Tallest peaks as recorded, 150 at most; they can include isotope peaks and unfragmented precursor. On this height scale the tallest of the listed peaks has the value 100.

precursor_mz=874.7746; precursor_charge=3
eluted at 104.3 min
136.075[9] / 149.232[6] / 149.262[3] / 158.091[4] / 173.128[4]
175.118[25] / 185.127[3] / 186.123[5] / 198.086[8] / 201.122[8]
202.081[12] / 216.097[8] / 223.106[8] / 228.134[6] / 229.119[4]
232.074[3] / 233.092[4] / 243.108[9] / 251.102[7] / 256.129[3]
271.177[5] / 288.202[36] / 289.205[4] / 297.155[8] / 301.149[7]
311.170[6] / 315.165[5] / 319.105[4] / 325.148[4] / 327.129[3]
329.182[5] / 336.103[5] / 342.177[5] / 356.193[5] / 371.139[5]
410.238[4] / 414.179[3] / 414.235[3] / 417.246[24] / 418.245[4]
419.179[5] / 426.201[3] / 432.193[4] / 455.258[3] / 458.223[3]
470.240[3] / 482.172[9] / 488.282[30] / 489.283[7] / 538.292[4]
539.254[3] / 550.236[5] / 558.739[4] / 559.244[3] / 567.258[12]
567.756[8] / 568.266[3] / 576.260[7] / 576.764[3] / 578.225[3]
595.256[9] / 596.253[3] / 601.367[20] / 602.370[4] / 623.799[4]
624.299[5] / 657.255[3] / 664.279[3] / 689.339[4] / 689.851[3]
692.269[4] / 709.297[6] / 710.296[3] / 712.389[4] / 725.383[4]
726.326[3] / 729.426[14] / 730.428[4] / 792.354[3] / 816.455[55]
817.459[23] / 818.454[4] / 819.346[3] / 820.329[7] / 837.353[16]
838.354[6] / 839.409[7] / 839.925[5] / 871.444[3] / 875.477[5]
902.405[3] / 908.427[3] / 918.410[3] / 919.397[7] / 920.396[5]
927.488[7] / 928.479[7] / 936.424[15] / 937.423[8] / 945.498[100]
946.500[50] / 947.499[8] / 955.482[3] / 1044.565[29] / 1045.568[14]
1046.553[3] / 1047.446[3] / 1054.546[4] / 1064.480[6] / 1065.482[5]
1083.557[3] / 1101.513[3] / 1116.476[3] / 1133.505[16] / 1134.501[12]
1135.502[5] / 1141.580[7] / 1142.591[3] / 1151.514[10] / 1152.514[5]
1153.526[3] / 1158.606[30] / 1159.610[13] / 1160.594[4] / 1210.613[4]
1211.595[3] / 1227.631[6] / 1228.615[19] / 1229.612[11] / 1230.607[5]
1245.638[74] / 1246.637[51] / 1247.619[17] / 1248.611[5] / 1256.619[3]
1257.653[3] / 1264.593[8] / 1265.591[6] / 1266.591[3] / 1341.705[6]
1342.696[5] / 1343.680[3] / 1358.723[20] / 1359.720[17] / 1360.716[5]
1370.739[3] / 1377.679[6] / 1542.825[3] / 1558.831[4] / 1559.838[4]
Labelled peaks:
| m/z | ion |
|---|---|
| 175.118 | y1 +R |
| 288.202 | y2 +I |
| 417.246 | y3 +E |
| 488.282 | y4 +A |
| 601.367 | y5 +L |
| 729.426 | y6 +Q |
| 816.455 | y7 +S |
| 945.498 | y8 +E |
| 1044.565 | y9 +V |
| 1158.606 | y10 +N |
| 1245.638 | y11 +S |
| 1358.723 | y12 +I |
| 1558.831 | y14 +SL |
| 251.102 | b2 +YS |
| 482.172 | b4 +CQ |
| 595.256 | b5 +L |
| 709.297 | b6 +N |
| 837.353 | b7 +Q |
| 936.424 | b8 +V |
| 1064.480 | b9 +Q |
| 1151.514 | b10 +S |
| 1264.593 | b11 +L |
| 1377.679 | b12 +I |
| 158.091 | y1-NH3 |
| 271.177 | y2-NH3 |
| 712.389 | y6-NH3 |
| 927.488 | y8-H2O |
| 928.479 | y8-NH3 |
| 1141.580 | y10-NH3 |
| 1227.631 | y11-H2O |
| 1228.615 | y11-NH3 |
| 1341.705 | y12-NH3 |
| 233.092 | b2-H2O |
| 336.103 | b3-H2O |
| 578.225 | b5-NH3 |
| 692.269 | b6-NH3 |
| 819.346 | b7-H2O |
| 820.329 | b7-NH3 |
| 918.410 | b8-H2O |
| 919.397 | b8-NH3 |
| 1047.446 | b9-NH3 |
| 1133.505 | b10-H2O |
| 223.106 | a2 |
| 567.258 | a5 |
| 908.427 | a8 |
| 173.128 | int(SL-CO) |
| 185.127 | int(LA) |
| 198.086 | int(QS-H2O) |
| 201.122 | int(SL) |
| 202.081 | int(SN) |
| 216.097 | int(QS) |
| 228.134 | int(LN) |
| 229.119 | int(VE) |
| 232.074 | int(CQ) |
| 243.108 | int(NQ) |
| 297.155 | int(VQS-H2O) |
| 301.149 | int(SNV) |
| 311.170 | int(QSL-H2O) |
| 315.165 | int(VQS) |
| 319.105 | int(SCQ) |
| 329.182 | int(QSL) |
| 342.177 | int(NQV) |
| 356.193 | int(QLN) |
| 414.235 | int(ISNV) |
| 432.193 | int(SCQL) |
| 455.258 | int(LNQV) |
| 458.223 | int(ESQL) |
| 136.075 | imm. Y |
| 289.205 | y2 isotope |
| 418.245 | y3 isotope |
| 489.283 | y4 isotope |
| 568.266 | a5 isotope |
| 602.370 | y5 isotope |
| 710.296 | b6 isotope |
| 730.428 | y6 isotope |
| 817.459 | y7 isotope |
| 838.354 | b7 isotope |
| 920.396 | b8-NH3 isotope |
| 937.423 | b8 isotope |
| 946.500 | y8 isotope |
| 947.499 | y8 2nd isotope |
| 1045.568 | y9 isotope |
| 1065.482 | b9 isotope |
| 1134.501 | b10-H2O isotope |
| 1135.502 | b10-H2O 2nd isotope |
| 1142.591 | y10-NH3 isotope |
| 1152.514 | b10 isotope |
| 1153.526 | b10 2nd isotope |
| 1159.610 | y10 isotope |
| 1229.612 | y11-NH3 isotope |
| 1230.607 | y11-NH3 2nd isotope |
| 1246.637 | y11 isotope |
| 1265.591 | b11 isotope |
| 1266.591 | b11 2nd isotope |
| 1359.720 | y12 isotope |
| 1360.716 | y12 2nd isotope |
| 1559.838 | y14 isotope |
Putative peptide: YSCQLNQVQSLISNVESQLAEIR
Confidence in the match: 0.99
Mods: none | Monoisotopic mass: 2621.3119 Da | Mass error: -3.8 ppm | Cleavages seen: 20 of 22 | Precursor neutral mass: 2621.302 Da | Residues whose order the peaks leave open: Y1-S2, C3-Q4

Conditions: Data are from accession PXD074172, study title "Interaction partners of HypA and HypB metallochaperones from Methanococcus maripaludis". Sampled organism(s): Methanococcus maripaludis. Conditions of this sample: material: Strep-Tactin affinity-purified protein complexes. The sample was digested using trypsin. Mass spectrometer: Orbitrap Fusion Lumos.